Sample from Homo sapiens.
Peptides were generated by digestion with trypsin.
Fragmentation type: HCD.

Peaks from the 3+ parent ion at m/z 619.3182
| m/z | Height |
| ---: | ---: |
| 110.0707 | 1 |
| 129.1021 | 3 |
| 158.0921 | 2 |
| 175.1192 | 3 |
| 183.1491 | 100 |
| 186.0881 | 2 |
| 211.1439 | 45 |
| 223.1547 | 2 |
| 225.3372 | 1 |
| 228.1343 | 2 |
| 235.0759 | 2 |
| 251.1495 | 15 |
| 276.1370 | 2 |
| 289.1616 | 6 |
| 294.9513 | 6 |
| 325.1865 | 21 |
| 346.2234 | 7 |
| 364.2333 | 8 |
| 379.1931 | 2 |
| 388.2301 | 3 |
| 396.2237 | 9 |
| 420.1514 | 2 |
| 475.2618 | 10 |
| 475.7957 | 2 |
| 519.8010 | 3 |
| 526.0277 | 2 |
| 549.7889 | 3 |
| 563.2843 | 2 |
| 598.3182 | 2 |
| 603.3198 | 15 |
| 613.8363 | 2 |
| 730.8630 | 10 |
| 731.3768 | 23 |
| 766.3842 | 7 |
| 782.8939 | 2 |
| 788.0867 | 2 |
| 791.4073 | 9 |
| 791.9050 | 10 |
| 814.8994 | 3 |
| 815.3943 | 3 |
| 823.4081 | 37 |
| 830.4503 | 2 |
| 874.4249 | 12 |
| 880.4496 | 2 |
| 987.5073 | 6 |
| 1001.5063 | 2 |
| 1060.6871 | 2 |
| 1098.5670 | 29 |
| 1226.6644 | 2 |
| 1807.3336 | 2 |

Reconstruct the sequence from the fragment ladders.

For precursor m/z 619.3182 and charge 3+: neutral mass 1854.933 Da.

y series, reading in from the C-terminus, initial value water plus a proton (19.018):
y1 175.1192: +156.1014 = R
y2 289.1616: +114.0424 = N
y3 388.2301: +99.0685 = V
y4 475.2618: +87.0317 = S
y5 603.3198: +128.0580 = Q
y6 731.3768: +128.0570 = Q
y7 830.4503: +99.0735 = V
y9 1001.5063: +171.0560 = perhaps G + N (order unknown)
y10 1098.5670: +97.0607 = P
y11 1226.6644: +128.0974 = K
Last y ion to MH+: 629.28 = a gap, left open

b ions in order from the N-terminus, measured from a proton (1.007):
b2 211.1439: +210.1366 = perhaps L/I + P (order unknown)
b3 325.1865: +114.0426 = N
b4 396.2237: +71.0372 = A

The complement of y 1226.6644 lies 234.06 from b 396.2237: perhaps M(+15.99) + S (order unknown)

Result: [210.1366]NA[234.06]KP[171.0560]VQQSVNR, incomplete where a mass is shown.

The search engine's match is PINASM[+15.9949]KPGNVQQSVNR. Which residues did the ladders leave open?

PI weighs 210.137, for the gap of 210.1366.
SM[+15.9949] weighs 234.067, for the gap of 234.06.
GN weighs 171.064, for the gap of 171.0560.
Its calculated mass is 1854.937 Da, and the precursor gives 1854.933.

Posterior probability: 0.99
Ions assigned: 158.0921 (y_1-NH3); 175.1192 (y_1); 183.1491 (a_2); 186.0881 (int(NA)); 211.1439 (b_2); 228.1343 (int(IN)); 235.0759 (int(SM[+15.9949])); 276.1370 (int(M[+15.9949]K)); 289.1616 (y_2); 325.1865 (b_3); 379.1931 (b_4-NH3); 388.2301 (y_3); 396.2237 (b_4); 420.1514 (int(NASM[+15.9949])); 475.2618 (y_4); 549.7889 (y_10 2+); 563.2843 (b_11 2+); 603.3198 (y_5); 613.8363 (y_11 2+); 730.8630 (y_13 2+); 731.3768 (y_6); 766.3842 (y_14 2+); 791.4073 (y_15-CH4SO 2+); 791.9050 (y_15-CH4SO 2+ isotope); 814.8994 (y_15-NH3 2+); 815.3943 (y_15-NH3 2+ isotope); 823.4081 (y_15 2+); 830.4503 (y_7); 1001.5063 (y_9); 1098.5670 (y_10); 1226.6644 (y_11)